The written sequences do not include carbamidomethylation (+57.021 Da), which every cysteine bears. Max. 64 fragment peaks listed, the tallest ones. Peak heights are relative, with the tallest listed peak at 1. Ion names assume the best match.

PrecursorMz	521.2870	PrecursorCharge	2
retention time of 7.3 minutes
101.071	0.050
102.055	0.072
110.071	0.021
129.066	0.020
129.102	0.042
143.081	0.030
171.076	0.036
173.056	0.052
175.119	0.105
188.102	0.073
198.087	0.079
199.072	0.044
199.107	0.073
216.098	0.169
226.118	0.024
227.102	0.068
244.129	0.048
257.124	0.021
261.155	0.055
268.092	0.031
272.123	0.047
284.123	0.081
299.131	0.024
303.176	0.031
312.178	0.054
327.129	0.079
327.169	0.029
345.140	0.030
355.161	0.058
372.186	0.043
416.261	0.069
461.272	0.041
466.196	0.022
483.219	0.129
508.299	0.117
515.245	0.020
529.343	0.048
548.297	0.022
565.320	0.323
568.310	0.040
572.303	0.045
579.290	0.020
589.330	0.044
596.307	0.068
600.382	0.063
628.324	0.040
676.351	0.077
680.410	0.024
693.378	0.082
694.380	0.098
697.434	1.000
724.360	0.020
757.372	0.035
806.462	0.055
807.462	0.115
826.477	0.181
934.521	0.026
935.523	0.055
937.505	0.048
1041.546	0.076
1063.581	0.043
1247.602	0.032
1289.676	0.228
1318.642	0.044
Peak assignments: y1 = 175.12, y2 = 303.18, y3 = 416.26, y4 = 529.34, y5 = 600.38, y6 = 697.43, y7 = 826.48, b2 = 216.10, b3 = 345.14, y6-17 = 680.41, b2-18 = 198.09, b2-17 = 199.07, b3-18 = 327.13, a2 = 188.10, internal EP-28 = 199.11, internal EP = 227.10, Q immonium = 101.07, E immonium = 102.06
Interpretation: NTEPALLQR [very high]
Mods: none
Precursor error: -1.9 ppm
Probable second peptide in the scan: KQEELETLQSINK (3+, m/z 520.62): y2 = 261.16, y4 = 461.27, b4 = 515.25, y5 = 589.33, b6 = 757.37

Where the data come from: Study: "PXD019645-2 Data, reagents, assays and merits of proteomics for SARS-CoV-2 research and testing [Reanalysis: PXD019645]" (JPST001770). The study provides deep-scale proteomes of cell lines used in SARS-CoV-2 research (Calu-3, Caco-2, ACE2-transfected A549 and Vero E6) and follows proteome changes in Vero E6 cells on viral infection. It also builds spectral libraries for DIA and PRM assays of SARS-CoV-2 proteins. The protease here was trypsin. MS/MS acquired on Orbitrap Fusion Lumos.